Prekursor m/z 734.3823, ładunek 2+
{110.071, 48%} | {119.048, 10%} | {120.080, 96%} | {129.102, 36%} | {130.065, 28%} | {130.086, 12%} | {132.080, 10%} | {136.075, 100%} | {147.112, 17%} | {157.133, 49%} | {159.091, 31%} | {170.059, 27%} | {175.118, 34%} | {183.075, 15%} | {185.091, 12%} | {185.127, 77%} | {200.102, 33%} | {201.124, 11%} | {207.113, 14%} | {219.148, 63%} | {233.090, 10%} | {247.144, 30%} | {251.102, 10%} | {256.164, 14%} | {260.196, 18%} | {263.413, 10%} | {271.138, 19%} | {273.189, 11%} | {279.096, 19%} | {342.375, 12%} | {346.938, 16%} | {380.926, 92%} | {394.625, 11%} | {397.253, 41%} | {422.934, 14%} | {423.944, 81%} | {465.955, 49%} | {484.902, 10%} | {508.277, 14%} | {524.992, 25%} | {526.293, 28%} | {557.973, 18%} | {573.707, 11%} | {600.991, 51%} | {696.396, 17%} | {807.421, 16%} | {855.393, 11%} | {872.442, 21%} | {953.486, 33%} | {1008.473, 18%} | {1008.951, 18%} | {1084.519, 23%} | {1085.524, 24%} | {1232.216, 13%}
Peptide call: LAAQMEQAVEHLK, 0.99
Elemental formula: C63H106N18O20S; Theoretical neutral mass: 1466.7551 Da; Share of listed intensity explained: 32%; Cleavages seen: 9 of 12; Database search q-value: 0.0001; Organism: Nitrospira moscoviensis; Observed mass: 1466.750 Da; Stretches of unproven order: L1-A2, E6-Q7, A8-V9
Peaks accounted for:
- b2, 185.127
- a2, 157.133
- imm H, 110.071
- y3, 397.253
- y1-H2O, 129.102
- y8, 953.486
- y4, 526.293
- y9 13C, 1085.524
- y9, 1084.519
- int AAQ, 271.138
- y2, 260.196
- y6, 696.396
- y1, 147.112
- y7-NH3, 807.421
- b3, 256.164
- y4-H2O, 508.277
- y1-NH3, 130.086

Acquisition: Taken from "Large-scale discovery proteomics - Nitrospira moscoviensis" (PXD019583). This sample is of Nitrospira moscoviensis origin. Conditions of this sample: run type: fraction series; strain: M-1; genome: NZ_CP011801.1; material: cells; medium: NOB mineral salts medium with nitrite; setting: membrane bioreactor, steady state; extract: soluble protein fraction, high pH reversed-phase fractionated; fraction: high pH fraction 4. Protein digestion was performed with trypsin. The mass spectrometer used for acquisition was Q Exactive.